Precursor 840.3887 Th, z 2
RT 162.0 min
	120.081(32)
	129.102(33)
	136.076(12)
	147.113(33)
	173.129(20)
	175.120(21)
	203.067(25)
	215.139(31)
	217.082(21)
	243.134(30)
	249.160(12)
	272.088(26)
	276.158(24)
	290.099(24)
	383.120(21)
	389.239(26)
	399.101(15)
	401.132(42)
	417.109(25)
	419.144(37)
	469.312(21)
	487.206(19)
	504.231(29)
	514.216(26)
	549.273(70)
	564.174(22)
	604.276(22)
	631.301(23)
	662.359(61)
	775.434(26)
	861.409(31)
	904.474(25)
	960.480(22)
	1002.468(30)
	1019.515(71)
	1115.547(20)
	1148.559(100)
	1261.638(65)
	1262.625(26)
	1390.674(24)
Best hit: SN[Deamidated]SELEDEILC[Carbamidomethyl]LEK [99%]
Mods: deamidation on N2 and carbamidomethylation on C11
Elemental formula: C69H114N16O30S
Precursor error: +1.2 ppm
Explained intensity: 70%
Backbone bonds with an ion: 12 of 13
Neutral mass: 1678.763 Da
Ions assigned:
ion	m/z
y9	1148.559
y8	1019.515
y4	549.273
y10	1261.638
y5	662.359
b4-H2O	401.132
b4	419.144
y1	147.113
y1-H2O	129.102
int EL-CO	215.139
int EL	243.134
y8-NH3	1002.468
y6	775.434
b3-H2O	272.088
y3	389.239
b5-H2O	514.216
b2	203.067
y7	904.474
y11	1390.674
y2	276.158
b3	290.099
int SE	217.082
int ELED	487.206

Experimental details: In terms of species, the sample is from Homo sapiens. Sample conditions: material: cell line. enzyme=trypsin. Ions fragmented via HCD.